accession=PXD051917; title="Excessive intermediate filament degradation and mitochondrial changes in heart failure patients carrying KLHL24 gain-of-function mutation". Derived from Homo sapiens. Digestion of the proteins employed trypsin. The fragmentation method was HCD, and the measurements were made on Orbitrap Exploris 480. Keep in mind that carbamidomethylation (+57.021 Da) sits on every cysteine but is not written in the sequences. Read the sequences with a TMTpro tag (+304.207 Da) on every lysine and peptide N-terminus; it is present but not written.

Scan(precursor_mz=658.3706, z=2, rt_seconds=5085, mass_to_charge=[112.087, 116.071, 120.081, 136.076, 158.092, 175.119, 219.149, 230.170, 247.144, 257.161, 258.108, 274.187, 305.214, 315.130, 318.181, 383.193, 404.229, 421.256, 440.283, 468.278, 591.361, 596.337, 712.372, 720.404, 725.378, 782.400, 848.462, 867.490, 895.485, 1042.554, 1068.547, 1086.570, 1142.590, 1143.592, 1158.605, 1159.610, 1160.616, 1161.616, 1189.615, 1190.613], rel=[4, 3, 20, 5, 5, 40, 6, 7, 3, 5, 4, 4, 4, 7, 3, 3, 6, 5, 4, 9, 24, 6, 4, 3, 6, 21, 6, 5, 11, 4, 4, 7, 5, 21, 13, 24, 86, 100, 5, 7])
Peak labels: 175.12 (y1 +R), 274.19 (y2 +V), 421.26 (y3 +F), 591.36 (y5 +GI), 720.40 (y6 +E), 848.46 (y7 +Q), 468.28 (b1 +Y), 596.34 (b2 +Q), 725.38 (b3 +E), 782.40 (b4 +G), 895.49 (b5 +I), 1042.55 (b6 +F), 158.09 (y1-NH3), 257.16 (y2-NH3), 404.23 (y3-NH3), 440.28 (a1), 867.49 (a5), 315.13 (QEG internal), 318.18 (GIF internal), 112.09 (Imm-R-NH3), 120.08 (Imm-F), 136.08 (Imm-Y), 305.21 (tag ion)
Best match: YQEGIFVR, firm, 99%
Calculated mass: 1314.7257 Da | Bond coverage: 7 of 7 | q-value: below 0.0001 | Protein: Titin (TTN, Q8WZ42) | Residues: 31069-31076 | Organism: Homo sapiens | Order not shown by the fragments: none